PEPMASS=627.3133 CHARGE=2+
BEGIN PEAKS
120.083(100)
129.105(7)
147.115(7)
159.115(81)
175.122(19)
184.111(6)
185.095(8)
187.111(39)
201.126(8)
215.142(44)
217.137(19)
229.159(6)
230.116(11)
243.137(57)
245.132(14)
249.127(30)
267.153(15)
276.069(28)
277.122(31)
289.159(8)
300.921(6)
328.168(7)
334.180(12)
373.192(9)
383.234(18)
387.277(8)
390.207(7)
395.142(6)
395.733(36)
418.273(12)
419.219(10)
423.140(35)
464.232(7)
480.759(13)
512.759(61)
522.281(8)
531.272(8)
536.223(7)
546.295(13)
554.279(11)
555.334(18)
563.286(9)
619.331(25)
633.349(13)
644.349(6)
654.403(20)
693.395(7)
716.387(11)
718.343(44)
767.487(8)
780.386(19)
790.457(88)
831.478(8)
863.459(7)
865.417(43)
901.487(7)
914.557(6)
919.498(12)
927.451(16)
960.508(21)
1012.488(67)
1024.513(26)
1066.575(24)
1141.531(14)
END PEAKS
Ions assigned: 120.08 is imm. F, 175.12 is y1, 230.12 is b3, 387.28 is y3, 464.23 is y7²⁺, 480.76 is y8-CH4SO²⁺, 512.76 is y8²⁺, 554.28 is y9-H2O²⁺, 563.29 is y9²⁺, 633.35 is y5, 716.39 is y6-CH4SO, 780.39 is y6, 863.46 is y7-CH4SO, 927.45 is y7, 960.51 is y8-CH4SO, 1024.51 is y8
Match: GATPFM(ox)MDLVR
P(correct): 98%
Mods: oxidation on M6 | Precursor error: +14.1 ppm | Share of listed intensity explained: 26% | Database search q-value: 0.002 | Source protein: Hypoxanthine phosphoribosyltransferase (hpt, A0A1D2L0M0) | Residues: 43-53 | Organism: Brochothrix thermosphacta

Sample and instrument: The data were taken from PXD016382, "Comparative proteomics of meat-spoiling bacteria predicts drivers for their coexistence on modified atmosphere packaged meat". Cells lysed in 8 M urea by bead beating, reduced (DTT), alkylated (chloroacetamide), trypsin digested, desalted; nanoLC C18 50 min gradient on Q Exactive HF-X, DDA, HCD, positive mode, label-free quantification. Sample conditions: material: bacterial cells; medium: meat simulation medium; time: exponential growth phase. Peptides were produced with trypsin as the protease. The measurements used Q Exactive HF-X as the mass spectrometer and HCD for fragmentation.